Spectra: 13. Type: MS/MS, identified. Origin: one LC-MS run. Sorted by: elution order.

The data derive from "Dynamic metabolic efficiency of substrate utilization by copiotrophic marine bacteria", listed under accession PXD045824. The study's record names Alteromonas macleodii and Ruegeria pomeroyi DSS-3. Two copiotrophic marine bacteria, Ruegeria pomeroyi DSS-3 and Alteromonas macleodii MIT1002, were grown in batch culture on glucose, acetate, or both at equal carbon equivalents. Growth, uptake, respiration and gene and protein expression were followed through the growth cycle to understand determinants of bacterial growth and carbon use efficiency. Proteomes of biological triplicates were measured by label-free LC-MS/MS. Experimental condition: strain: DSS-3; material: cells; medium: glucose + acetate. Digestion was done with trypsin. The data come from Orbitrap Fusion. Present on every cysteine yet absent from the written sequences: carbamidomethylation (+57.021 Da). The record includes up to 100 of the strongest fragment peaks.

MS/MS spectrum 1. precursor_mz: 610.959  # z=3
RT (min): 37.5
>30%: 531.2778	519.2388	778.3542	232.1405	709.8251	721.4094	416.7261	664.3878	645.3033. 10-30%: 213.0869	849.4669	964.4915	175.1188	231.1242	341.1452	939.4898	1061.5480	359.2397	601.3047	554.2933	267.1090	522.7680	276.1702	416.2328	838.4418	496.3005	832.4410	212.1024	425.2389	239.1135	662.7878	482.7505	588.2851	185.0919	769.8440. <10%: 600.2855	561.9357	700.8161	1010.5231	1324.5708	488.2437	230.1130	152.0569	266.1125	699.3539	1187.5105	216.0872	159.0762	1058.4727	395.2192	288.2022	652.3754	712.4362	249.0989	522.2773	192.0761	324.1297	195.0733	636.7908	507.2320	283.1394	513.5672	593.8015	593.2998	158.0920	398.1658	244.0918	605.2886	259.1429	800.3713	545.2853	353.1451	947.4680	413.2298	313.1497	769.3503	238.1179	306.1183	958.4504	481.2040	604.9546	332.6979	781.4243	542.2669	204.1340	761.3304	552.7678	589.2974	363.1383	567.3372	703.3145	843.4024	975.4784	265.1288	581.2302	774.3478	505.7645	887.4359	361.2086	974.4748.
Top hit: FKHENAECVVNRDGR - 0.99
Explained peaks: y1-17 (158.0920), y1 (175.1188), y2 (232.1405), b2-17 (259.1429), b2 (276.1702), b3-18 (395.2192), b3 (413.2298), y8^2 (488.2437), y13^3 (519.2388), b4 (542.2669), y9^2 (552.7678), y14^3 (561.9357), y10^2 (588.2851), y5-17 (600.2855), p-18^3 (604.9546), p-17^3 (605.2886), y11-17^2 (636.7908), y11^2 (645.3033), y6-17 (699.3539), y12-18^2 (700.8161), y12^2 (709.8251), y13-18^2 (769.3503), y13-17^2 (769.8440), y13^2 (778.3542), b13^2 (800.3713), y8-17 (958.4504), y8 (975.4784)
Probably co-isolated: GTPDQGPAHALR (2+, m/z 610.31): b2 (159.0762), y2 (288.2022), y3 (359.2397), y4 (496.3005), y5 (567.3372), y6 (664.3878), y7 (721.4094), y8 (849.4669), y9 (964.4915), y10 (1061.5480)

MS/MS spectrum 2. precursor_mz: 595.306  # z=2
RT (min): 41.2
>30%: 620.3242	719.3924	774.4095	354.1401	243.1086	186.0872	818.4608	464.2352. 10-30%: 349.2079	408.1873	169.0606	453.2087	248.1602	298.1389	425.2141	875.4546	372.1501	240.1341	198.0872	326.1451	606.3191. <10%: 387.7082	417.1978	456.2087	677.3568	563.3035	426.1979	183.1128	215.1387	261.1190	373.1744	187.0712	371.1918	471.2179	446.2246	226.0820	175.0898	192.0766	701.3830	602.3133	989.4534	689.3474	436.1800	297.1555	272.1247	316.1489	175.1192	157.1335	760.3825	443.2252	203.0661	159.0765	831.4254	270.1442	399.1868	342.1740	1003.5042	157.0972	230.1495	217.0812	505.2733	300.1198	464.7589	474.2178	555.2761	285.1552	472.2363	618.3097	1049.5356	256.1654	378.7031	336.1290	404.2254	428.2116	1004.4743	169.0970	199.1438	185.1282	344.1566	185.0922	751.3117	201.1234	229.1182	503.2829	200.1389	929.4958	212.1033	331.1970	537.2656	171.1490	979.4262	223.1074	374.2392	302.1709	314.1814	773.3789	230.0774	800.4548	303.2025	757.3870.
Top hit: EGGQVVGVDTTK - 0.99
Explained peaks: int(VG) (157.0972), a2 (159.0765), b2-18 (169.0606), int(VV-28) (171.1490), int(GQ) (186.0872), b2 (187.0712), int(VV) (199.1438), int(DT) (217.0812), b3-18 (226.0820), y2-18 (230.1495), int(GGQ) (243.1086), y2 (248.1602), int(VVG) (256.1654), int(GVD) (272.1247), int(GQV) (285.1552), y3-18 (331.1970), int(GGQV) (342.1740), a4 (344.1566), y3 (349.2079), b4-18 (354.1401), int(VGVD) (371.1918), b4 (372.1501), int(GVDT) (373.1744), a5 (443.2252), y4-18 (446.2246), b5-18 (453.2087), y4 (464.2352), y9-18^2 (464.7589), b5 (471.2179), y5 (563.3035), y6-18 (602.3133), y6 (620.3242), y7-18 (701.3830), y7 (719.3924), y8-18 (800.4548), y8 (818.4608), y9-17 (929.4958)
Probably co-isolated: DSITPATTGATR (2+, m/z 595.80): y1 (175.1192), b2 (203.0661), b3 (316.1489), y4 (404.2254), b4 (417.1978), y5 (505.2733), y6 (606.3191), y7 (677.3568), y8 (774.4095), y9 (875.4546)

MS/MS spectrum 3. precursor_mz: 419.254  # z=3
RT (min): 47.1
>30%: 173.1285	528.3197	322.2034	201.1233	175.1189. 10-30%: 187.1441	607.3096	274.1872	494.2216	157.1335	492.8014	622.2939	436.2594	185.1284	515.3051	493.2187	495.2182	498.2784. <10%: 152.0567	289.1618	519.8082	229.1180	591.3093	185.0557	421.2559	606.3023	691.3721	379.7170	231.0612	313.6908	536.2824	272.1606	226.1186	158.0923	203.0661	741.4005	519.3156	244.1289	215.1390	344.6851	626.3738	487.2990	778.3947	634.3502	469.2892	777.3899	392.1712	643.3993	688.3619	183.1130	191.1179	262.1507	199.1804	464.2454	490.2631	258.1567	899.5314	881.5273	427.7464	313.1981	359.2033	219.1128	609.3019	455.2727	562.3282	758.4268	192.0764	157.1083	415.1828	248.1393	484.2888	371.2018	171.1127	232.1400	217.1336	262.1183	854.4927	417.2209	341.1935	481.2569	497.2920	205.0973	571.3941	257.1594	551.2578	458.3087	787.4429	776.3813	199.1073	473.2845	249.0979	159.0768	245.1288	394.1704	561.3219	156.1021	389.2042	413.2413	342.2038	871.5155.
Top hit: SIALLDKPSRR - 0.99
Explained peaks: y1-18 (157.1083), int(IA-28) (157.1335), y1-17 (158.0923), a2 (173.1285), y1 (175.1189), b2-18 (183.1130), int(IA) (185.1284), b2 (201.1233), int(DK) (244.1289), y4^2 (258.1567), b3 (272.1606), y5-18^2 (313.1981), y5-17^2 (313.6908), y5^2 (322.2034), int(PSR) (341.1935), y6-17^2 (371.2018), y6^2 (379.7170), int(ALLD) (413.2413), y7-17^2 (427.7464), y7^2 (436.2594), int(KPSR) (469.2892), y8-17^2 (484.2888), y8^2 (492.8014), y4-18 (497.2920), y4-17 (498.2784), y4 (515.3051), y9-18^2 (519.3156), y9-17^2 (519.8082), y9^2 (528.3197), y5-17 (626.3738), y5 (643.3993), y6-17 (741.4005), y6 (758.4268), y7 (871.5155)
Probably co-isolated: DLITCGR (2+, m/z 417.71): b2 (229.1180), y2 (232.1400), b3 (342.2038), y3 (392.1712), y4 (493.2187), y5 (606.3023)

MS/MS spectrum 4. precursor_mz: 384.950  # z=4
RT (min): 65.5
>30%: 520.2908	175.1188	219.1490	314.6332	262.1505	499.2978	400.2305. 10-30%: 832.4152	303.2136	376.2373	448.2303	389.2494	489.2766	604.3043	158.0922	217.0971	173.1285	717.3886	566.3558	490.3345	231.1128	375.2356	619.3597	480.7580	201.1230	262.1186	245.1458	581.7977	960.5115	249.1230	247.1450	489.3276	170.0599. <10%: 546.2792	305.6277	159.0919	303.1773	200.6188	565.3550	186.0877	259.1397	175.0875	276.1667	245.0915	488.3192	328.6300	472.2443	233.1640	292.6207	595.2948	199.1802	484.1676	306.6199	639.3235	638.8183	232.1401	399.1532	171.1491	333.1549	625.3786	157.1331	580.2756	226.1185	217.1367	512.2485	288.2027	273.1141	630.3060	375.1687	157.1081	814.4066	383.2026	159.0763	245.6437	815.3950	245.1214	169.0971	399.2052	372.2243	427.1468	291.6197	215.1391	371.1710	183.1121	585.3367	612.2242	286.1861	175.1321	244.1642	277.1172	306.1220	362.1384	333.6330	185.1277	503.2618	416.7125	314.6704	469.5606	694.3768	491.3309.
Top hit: IFNAMKDLDGEKR - 0.99
Explained peaks: y1-18 (157.1081), y1-17 (158.0922), y1 (175.1188), a2 (233.1640), y4^2 (245.1458), y2-17 (286.1861), y2 (303.2136), int(FNA) (333.1549), int(MKD) (375.1687), y7^2 (416.7125), y8^2 (480.7580), y4 (489.2766), y9^2 (546.2792), y10^2 (581.7977), y5 (604.3043), y11-17^2 (630.3060), y11^2 (638.8183), y11^2 isotope (639.3235), y6 (717.3886), y7-18 (814.4066), y7-17 (815.3950), y7 (832.4152), y8 (960.5115)

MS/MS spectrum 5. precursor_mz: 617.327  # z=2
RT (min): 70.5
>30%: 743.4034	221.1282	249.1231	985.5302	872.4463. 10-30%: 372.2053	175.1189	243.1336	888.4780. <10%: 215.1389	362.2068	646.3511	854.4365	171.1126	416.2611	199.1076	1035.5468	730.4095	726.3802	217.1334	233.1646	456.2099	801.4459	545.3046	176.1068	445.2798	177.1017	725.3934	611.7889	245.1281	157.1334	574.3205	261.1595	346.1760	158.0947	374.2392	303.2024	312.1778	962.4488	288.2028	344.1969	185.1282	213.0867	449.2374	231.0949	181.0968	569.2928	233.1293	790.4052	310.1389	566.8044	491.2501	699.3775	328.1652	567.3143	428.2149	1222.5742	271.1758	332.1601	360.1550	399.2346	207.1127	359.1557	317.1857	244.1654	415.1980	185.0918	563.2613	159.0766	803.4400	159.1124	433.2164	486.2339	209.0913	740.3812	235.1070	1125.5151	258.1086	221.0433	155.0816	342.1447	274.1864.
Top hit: TPFSAGVEAAGVK - 0.90
Explained peaks: a2 (171.1126), b2-18 (181.0968), b2 (199.1076), y3 (303.2024), b3-18 (328.1652), b3 (346.1760), y4 (374.2392), b4-18 (415.1980), y5 (445.2798), b5-18 (486.2339), y12^2 (566.8044), y6 (574.3205), y8 (730.4095), y9 (801.4459), y10 (888.4780), y11 (1035.5468)
Probably co-isolated: TFIEPTEQIR (2+, m/z 617.33): y1 (175.1189), b2 (249.1231), y2 (288.2028), b3 (362.2068), y3 (416.2611), b4 (491.2501), y4 (545.3046), y5 (646.3511), y6 (743.4034), y7 (872.4463), y8 (985.5302)

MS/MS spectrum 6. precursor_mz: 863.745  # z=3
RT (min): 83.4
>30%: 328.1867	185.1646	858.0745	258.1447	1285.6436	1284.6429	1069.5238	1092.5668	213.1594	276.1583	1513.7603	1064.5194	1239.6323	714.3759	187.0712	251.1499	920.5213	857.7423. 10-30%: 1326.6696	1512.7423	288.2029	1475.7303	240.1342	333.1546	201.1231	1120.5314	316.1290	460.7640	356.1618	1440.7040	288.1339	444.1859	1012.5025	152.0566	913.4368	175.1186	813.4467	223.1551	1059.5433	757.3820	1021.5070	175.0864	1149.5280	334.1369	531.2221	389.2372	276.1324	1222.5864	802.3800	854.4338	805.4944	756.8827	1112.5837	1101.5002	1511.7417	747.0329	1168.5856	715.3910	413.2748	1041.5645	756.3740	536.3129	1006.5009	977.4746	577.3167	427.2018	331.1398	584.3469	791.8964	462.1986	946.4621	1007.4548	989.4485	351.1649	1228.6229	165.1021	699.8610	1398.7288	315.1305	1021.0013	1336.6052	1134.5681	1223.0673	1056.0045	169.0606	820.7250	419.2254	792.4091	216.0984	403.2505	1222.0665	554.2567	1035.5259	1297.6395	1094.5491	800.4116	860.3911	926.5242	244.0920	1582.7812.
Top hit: EGFQSSKNEAANSFGDDRIFIEK - 0.99
Explained peaks: b2-18 (169.0606), b2 (187.0712), y2-18 (258.1447), y2 (276.1583), int(NEA) (315.1305), b3-18 (316.1290), int(GFQ) (333.1546), b3 (334.1369), y3 (389.2372), y6^2 (403.2505), b4-18 (444.1859), y7^2 (460.7640), b4 (462.1986), b5-18 (531.2221), y4 (536.3129), y13^2 (756.3740), y13^2 isotope (756.8827), y13^2 2nd isotope (757.3820), y14^2 (791.8964), y6 (805.4944), y22^3 (820.7250), p-18^3 (857.7423), p-17^3 (858.0745), b8-18 (860.3911), y16^2 (913.4368), y7 (920.5213), y17^2 (977.4746), b9-18 (989.4485), b9 (1007.4548), y18-17^2 (1012.5025), y18^2 (1021.0013), y18^2 isotope (1021.5070), y19-17^2 (1056.0045), y19^2 (1064.5194), y9 (1092.5668), b11 (1149.5280), b22^2 (1222.0665), y10 (1239.6323), y11 (1326.6696), y12 (1440.7040), y13 (1511.7417), y14 (1582.7812)

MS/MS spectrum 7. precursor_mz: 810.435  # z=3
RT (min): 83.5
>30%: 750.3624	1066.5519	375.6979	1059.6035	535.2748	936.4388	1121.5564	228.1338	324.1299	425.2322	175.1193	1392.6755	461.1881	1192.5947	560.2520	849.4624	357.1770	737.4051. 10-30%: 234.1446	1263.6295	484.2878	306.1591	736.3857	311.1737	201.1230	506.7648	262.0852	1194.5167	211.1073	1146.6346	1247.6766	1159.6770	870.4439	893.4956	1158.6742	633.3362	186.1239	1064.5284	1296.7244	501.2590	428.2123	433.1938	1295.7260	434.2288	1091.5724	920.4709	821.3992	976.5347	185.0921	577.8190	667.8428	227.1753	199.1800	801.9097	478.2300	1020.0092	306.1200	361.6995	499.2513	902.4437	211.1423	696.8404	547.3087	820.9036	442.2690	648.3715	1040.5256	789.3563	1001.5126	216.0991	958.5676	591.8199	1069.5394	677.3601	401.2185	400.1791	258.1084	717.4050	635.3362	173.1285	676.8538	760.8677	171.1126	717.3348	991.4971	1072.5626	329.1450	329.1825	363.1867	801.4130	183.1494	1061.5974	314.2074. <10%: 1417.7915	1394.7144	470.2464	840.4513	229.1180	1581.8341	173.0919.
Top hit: RVIDHEVYGLTSPLLTTSDGKK - 0.90
Explained peaks: b5^2 (311.1737), b6^2 (375.6979), b7^2 (425.2322), b4 (484.2878), b8^2 (506.7648), b9^2 (535.2748), b10^2 (591.8199), b11-18^2 (633.3362), y6 (635.3362), b12-18^2 (676.8538), b12-18^2 isotope (677.3601), y7 (736.3857), b7 (849.4624), y10 (1059.6035), b9 (1069.5394), y11 (1146.6346), y12 (1247.6766), y14 (1417.7915)
Probably co-isolated: VQEAAGKWPAFMER (2+, m/z 810.40): y1 (175.1193), b2 (228.1338), b3 (357.1770), b4 (428.2123), b5 (499.2513), y6 (750.3624), b8 (870.4439), y7 (936.4388), y8 (1064.5284), y9 (1121.5564), y10 (1192.5947), y11 (1263.6295), y12 (1392.6755)

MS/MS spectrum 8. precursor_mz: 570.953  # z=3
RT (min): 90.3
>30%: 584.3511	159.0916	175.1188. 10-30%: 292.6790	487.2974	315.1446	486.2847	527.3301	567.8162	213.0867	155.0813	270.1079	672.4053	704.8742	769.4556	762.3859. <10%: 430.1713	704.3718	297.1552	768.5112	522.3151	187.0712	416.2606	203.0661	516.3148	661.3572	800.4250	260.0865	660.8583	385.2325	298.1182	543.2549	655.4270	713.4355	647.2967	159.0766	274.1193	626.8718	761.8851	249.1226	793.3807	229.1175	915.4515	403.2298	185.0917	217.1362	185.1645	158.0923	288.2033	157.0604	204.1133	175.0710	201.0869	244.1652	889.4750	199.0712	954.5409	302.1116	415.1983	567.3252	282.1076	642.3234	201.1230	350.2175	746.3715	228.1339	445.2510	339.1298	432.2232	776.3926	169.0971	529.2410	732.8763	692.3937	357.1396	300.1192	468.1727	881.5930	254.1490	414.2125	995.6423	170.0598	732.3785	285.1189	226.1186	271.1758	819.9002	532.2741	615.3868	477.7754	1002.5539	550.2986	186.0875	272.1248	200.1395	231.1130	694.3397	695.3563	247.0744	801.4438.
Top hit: IDWQVGPDSEPAQLR - 0.99
Explained peaks: y1-17 (158.0923), imm(W) (159.0916), y1 (175.1188), a2 (201.1230), b2 (229.1175), int(VGP) (254.1490), int(GPD) (270.1079), y2-17 (271.1758), int(PDS-18) (282.1076), y2 (288.2033), y5^2 (292.6790), int(PAQ) (297.1552), int(PDS) (300.1192), int(GPDS) (357.1396), int(WQV) (414.2125), b3 (415.1983), y3 (416.2606), int(DWQ) (430.1713), y4 (487.2974), int(DWQV) (529.2410), b4 (543.2549), y5-17 (567.3252), y5 (584.3511), b5 (642.3234), y7 (800.4250), y8 (915.4515)
Probably co-isolated: LVHAEADGFPGVIIDR (3+, m/z 570.30): b3 (350.2175), y3 (403.2298), y4 (516.3148), b5 (550.2986), y6 (672.4053), y7 (769.4556), b8 (793.3807)

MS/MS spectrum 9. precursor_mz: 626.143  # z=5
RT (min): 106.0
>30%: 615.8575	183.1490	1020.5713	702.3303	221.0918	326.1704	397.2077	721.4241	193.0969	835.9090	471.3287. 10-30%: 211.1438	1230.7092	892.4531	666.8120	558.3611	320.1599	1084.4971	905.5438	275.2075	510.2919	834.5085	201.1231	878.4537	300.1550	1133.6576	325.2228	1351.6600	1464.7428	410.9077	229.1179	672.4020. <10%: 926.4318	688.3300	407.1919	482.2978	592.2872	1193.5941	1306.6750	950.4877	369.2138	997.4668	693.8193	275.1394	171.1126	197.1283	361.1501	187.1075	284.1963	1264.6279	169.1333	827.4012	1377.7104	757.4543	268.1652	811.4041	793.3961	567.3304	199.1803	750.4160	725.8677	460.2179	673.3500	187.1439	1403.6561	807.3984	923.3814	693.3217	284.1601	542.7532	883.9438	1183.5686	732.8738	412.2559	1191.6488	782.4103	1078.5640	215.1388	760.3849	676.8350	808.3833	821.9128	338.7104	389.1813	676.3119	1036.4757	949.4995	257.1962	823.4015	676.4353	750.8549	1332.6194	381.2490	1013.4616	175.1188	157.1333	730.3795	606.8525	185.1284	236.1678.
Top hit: GYVSADKNRPEDAPIGLIPIDAIYSPVKK - 0.99
Explained peaks: int(AI-28) (157.1333), int(PV-28) (169.1333), int(IG) (171.1126), int(PI-28) (183.1490), int(AI) (185.1284), int(VS) (187.1075), a2 (193.0969), int(PV) (197.1283), int(ID-28) (201.1231), int(PI) (211.1438), b2 (221.0918), int(ID) (229.1179), y4^2 (236.1678), y2-18 (257.1962), int(PIG) (268.1652), y2 (275.2075), int(SPV) (284.1601), int(IGL) (284.1963), int(IDA) (300.1550), b3 (320.1599), int(PVK) (325.2228), int(PID) (326.1704), int(PIGL) (381.2490), b4-18 (389.1813), int(DAPI) (397.2077), b4 (407.1919), y11^3 (410.9077), int(SPVK) (412.2559), b5-18 (460.2179), y4 (471.3287), int(PIDAI) (510.2919), y5 (558.3611), y10^2 (567.3304), y11-18^2 (606.8525), y11^2 (615.8575), b12^2 (666.8120), y12^2 (672.4020), int(PIDAIY) (673.3500), b13-18^2 (693.3217), b13-17^2 (693.8193), b13^2 (702.3303), y6 (721.4241), b14^2 (750.8549), y14^2 (757.4543), b15^2 (807.3984), b16-17^2 (827.4012), y7 (834.5085), b16^2 (835.9090), b17-17^2 (883.9438), b17^2 (892.4531), y8 (905.5438), y9 (1020.5713), y10 (1133.6576), y11 (1230.7092), b12 (1332.6194), b13 (1403.6561)

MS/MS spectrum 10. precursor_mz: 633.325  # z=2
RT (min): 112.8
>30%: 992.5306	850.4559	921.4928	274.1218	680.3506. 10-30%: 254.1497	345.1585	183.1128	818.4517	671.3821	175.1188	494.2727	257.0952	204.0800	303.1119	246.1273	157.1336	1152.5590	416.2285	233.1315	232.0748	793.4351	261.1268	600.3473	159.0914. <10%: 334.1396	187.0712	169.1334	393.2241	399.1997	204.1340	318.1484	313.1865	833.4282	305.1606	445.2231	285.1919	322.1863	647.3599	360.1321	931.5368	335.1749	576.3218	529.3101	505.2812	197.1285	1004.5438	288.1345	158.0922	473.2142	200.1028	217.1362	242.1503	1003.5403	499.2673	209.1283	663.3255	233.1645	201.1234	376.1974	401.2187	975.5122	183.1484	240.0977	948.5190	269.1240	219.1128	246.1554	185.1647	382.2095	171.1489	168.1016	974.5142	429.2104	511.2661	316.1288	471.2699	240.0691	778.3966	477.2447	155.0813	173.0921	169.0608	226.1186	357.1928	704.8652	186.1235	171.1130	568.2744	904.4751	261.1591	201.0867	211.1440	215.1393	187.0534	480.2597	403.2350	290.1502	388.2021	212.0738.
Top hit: LCAAGLWTAFR - 0.99
Explained peaks: int(TA-18) (155.0813), y1-17 (158.0922), imm(W) (159.0914), int(GL) (171.1130), int(TA) (173.0921), y1 (175.1188), int(AAG) (200.1028), int(CA-28) (204.0800), int(AF) (219.1128), int(CA) (232.0748), int(AGL) (242.1503), a2 (246.1273), b2 (274.1218), int(WT) (288.1345), int(CAA) (303.1119), y2-17 (305.1606), int(AAGL) (313.1865), y2 (322.1863), b3 (345.1585), int(GLW) (357.1928), int(CAAG) (360.1321), y3-17 (376.1974), y3 (393.2241), int(LWT) (401.2187), a5 (445.2231), b5 (473.2142), y4-17 (477.2447), y4 (494.2727), y10-17^2 (568.2744), y5-17 (663.3255), y5 (680.3506), y6 (793.4351), y7-17 (833.4282), y7 (850.4559), y8-17 (904.4751), y8 (921.4928), y9-18 (974.5142), y9-17 (975.5122), y9 (992.5306), y10 (1152.5590)
Probably co-isolated: EGFLFAALPGSR (2+, m/z 632.84): b2 (187.0712), b3 (334.1396), y5 (529.3101), y6 (600.3473), y7 (671.3821), y8 (818.4517), y9 (931.5368)

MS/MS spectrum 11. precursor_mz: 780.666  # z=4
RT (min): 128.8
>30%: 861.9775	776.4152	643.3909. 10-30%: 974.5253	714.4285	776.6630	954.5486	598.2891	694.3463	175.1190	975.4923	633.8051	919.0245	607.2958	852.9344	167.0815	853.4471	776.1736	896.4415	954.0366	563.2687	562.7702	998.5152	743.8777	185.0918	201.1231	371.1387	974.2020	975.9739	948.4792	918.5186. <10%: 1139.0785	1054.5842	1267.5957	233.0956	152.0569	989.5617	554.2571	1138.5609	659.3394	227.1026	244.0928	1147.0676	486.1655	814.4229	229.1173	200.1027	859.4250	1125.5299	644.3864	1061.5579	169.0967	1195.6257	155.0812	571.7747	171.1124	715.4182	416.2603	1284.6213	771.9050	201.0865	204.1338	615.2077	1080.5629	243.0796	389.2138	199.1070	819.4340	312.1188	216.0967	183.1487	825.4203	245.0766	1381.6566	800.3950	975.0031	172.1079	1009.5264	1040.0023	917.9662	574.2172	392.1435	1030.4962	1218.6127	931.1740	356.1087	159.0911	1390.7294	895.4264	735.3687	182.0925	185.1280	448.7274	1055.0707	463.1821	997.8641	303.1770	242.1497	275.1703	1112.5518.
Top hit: QAEALRNETEAALPALREEEAIAGAVLQR - 0.90
Explained peaks: int(PA) (169.0967), int(AV) (171.1124), a2 (172.1079), y1 (175.1190), b2-18 (182.0925), int(AL) (185.1280), b2 (200.1027), int(AE) (201.0865), int(NE-28) (216.0967), int(LQ) (242.1497), int(NE) (244.0928), y2 (303.1770), b3-17 (312.1188), y3 (416.2603), b10-18^2 (562.7702), b10-18^2 isotope (563.2687), b10^2 (571.7747), b11-18^2 (598.2891), b11^2 (607.2958), b12-18^2 (633.8051), y6 (643.3909), y7 (714.4285), p-17^4 (776.4152), p-17^4 isotope (776.6630), y16^2 (861.9775), b8-17 (895.4264), y17^2 (918.5186), y17^2 isotope (919.0245), y26^3 (931.1740), y18^2 (954.0366), y19^2 (989.5617), y28^3 (997.8641), b21-17^2 (1138.5609), b21^2 (1147.0676), b12-17 (1267.5957), b12 (1284.6213)

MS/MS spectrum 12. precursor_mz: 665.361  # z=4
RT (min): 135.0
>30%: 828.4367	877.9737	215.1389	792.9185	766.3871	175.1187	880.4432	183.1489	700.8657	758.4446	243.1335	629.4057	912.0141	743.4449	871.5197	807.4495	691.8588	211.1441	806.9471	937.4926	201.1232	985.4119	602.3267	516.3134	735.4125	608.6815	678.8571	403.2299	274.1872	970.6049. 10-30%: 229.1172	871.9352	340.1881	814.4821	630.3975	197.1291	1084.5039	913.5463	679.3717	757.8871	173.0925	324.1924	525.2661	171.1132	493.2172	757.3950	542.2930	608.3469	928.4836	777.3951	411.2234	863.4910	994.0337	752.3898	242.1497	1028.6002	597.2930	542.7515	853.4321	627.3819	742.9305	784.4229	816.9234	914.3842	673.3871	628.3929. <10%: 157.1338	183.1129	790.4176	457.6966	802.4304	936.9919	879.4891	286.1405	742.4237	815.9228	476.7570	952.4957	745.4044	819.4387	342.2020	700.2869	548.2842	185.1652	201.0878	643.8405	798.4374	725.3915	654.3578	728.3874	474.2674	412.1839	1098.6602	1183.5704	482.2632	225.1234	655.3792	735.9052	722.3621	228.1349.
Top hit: EVISHIGPRPEANMVELLKENGLL - 0.90
Explained peaks: a2 (201.1232), b2 (229.1172), b3-18 (324.1924), b6^2 (340.1881), b3 (342.2020), b4-18 (411.2234), int(PEAN) (412.1839), b5-18 (548.2842), b12^2 (643.8405), y6-18 (655.3792), y6 (673.3871), b6 (679.3717), b13-18^2 (691.8588), b13^2 (700.8657), b14^2 (766.3871), b15^2 (815.9228), b16-17^2 (871.9352), b16^2 (880.4432), b17-17^2 (928.4836), b17^2 (936.9919), y9 (1028.6002)
Probably co-isolated: TAPLEAADKQVLELLLDR (3+, m/z 665.71): b2 (173.0925), y1 (175.1187), y3 (403.2299), y4 (516.3134), y6 (758.4446), y7 (871.5197)

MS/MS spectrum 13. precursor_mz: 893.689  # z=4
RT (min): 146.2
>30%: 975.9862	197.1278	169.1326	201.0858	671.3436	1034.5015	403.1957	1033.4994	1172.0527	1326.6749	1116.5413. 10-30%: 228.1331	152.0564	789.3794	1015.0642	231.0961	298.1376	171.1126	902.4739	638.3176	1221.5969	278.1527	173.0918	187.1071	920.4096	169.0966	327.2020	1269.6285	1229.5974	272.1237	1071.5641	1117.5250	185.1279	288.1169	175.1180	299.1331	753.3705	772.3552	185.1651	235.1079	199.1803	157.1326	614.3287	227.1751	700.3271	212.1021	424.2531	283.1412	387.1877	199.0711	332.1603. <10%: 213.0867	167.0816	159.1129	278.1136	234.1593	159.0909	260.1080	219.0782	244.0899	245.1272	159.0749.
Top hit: VSEAPSFAMPVLNYDPNSLGAMAYRDLAAELMK - 0.90
Explained peaks: a2 (159.1129), b2-18 (169.0966), b2 (187.1071), int(GAM) (260.1080), int(AAE) (272.1237), y2 (278.1527), int(SEA) (288.1169), b3-18 (298.1376), int(PNS) (299.1331), int(VLN) (327.2020), int(PSF) (332.1603), b4 (387.1877), int(APSF) (403.1957), int(PVLN) (424.2531), b7-18 (700.3271), b8 (789.3794), b9 (920.4096), y18^2 (975.9862), y19^2 (1033.4994), b11 (1116.5413), y21^2 (1172.0527), y23-17^2 (1269.6285), y24^2 (1326.6749)